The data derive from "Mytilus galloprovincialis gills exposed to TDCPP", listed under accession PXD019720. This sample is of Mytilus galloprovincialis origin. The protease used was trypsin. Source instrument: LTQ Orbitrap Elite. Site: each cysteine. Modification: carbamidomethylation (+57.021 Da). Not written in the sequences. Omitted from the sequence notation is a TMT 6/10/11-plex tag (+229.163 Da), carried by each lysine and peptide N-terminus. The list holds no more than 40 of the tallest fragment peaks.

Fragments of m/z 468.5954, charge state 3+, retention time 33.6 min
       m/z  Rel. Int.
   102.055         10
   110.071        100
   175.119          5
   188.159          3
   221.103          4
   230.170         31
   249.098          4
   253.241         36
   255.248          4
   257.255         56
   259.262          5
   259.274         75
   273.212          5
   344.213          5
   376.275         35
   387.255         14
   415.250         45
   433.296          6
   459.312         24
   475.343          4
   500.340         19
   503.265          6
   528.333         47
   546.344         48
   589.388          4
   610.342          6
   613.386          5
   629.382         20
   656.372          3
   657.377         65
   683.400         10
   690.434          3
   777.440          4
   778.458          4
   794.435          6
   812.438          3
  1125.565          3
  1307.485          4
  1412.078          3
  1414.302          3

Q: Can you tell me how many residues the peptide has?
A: Number of residues: 9.

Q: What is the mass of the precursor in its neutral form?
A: Using (m/z − 1.00728) × 3, the mass is 1402.764 Da.

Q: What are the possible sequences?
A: GGAIEHSM[Oxidation]K (confidence 99%)

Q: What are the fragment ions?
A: 376.275 (y1); 610.342 (y3); 344.213 (b2); 415.250 (b3); 528.333 (b4); 657.377 (b5); 794.435 (b6); 459.312 (y2-CH4SO); 546.344 (y3-CH4SO); 683.400 (y4-CH4SO); 387.255 (a3); 500.340 (a4); 629.382 (a5); 102.055 (E immonium); 110.071 (H immonium); 230.170 (cleaved tag)

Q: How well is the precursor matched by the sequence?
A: m/z (calc) = 468.5954; error = 0.0 ppm.